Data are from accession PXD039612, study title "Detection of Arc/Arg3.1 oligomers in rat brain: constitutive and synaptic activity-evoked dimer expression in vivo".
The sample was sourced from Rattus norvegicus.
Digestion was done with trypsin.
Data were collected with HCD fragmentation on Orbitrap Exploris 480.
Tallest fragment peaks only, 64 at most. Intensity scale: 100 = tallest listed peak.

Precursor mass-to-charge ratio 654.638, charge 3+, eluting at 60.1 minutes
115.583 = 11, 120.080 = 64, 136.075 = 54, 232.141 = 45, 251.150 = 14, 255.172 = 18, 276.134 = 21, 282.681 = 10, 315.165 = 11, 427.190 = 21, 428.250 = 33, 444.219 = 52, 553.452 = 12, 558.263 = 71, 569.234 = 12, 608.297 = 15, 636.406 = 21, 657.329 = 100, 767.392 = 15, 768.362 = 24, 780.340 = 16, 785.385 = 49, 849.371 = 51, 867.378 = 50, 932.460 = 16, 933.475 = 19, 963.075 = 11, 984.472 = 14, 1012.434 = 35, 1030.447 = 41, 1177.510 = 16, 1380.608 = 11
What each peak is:
y2 +GR 232.141
y4 +PD 444.219
y5 +N 558.263
y6 +V 657.329
y7 +Q 785.385
y8 +F 932.460
b2 +IH 251.150
b5 +IED 608.297
b7 +DG 780.340
b8 +S 867.378
b9 +Y 1030.447
b10 +F 1177.510
y4-NH3 427.190
y7-H2O 767.392
y7-NH3 768.362
b8-H2O 849.371
b9-H2O 1012.434
int. FQ 276.134
immonium F 120.080
immonium Y 136.075
First choice: IHIEDDGSYFQVNPDGR
ID confidence: very high
Not ruled out: none
PTMs: none
Formula: C85H124N24O30
Calculated monoisotopic mass: 1960.8915 Da
Taxon: Rattus norvegicus
Observed mass: 1960.892 Da